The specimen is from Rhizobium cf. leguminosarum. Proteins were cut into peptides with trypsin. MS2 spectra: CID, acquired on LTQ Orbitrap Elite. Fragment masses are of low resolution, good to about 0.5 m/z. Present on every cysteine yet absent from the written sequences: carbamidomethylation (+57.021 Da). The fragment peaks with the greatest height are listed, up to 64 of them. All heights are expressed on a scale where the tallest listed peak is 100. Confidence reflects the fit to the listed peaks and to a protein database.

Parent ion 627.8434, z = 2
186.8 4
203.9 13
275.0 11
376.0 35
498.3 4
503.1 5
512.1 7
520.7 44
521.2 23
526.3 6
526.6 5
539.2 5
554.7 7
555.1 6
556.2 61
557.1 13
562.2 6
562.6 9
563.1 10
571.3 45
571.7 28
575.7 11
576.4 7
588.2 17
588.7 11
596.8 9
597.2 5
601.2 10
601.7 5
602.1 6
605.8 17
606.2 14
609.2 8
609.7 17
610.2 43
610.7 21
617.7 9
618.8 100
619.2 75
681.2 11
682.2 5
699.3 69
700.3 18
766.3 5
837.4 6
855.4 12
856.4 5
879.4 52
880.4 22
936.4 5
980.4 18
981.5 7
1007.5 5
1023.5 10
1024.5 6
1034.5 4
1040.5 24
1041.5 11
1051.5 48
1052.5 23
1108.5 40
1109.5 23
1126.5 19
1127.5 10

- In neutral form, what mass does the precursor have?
  The calculation (m/z − 1.00728) × 2 returns 1253.672 Da.

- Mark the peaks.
  - 618.8: precursor-H2O++
- 699.3: y7
- 556.2: b5
- 879.4: b8
- 1051.5: b10
- 571.3: y11++
- 520.7: y10++
- 1108.5: b11
- 376.0: y4
- 1040.5: y10
- 1052.5: b10 isotope
- 1109.5: b11 isotope
- 880.4: b8 isotope
- 700.3: y7 isotope
- 980.4: b9
- 557.1: b5 isotope
- 855.4: y8
- 1041.5: y10 isotope
- 681.2: y7-H2O
- 275.0: y3
- 1023.5: a10 or y10-NH3
- 554.7: b11++
- 981.5: b9 isotope
- 562.2: y11-H2O++
- 837.4: y8-H2O
- 526.3: b10++
- 856.4: y8 isotope
- 539.2: b5-NH3
- 1034.5: b10-NH3

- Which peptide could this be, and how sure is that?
  LTGQRPPETAGK
Reliability: very strong
Close rivals: nothing close

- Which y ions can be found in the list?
  y3, y4, y7, y8, y10 and y11.

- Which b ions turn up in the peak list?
  b5, b8, b9, b10 and b11.

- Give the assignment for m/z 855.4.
  Identity of m/z 855.4: y8 - the last 8 residues (RPPETAGK), charge 1+.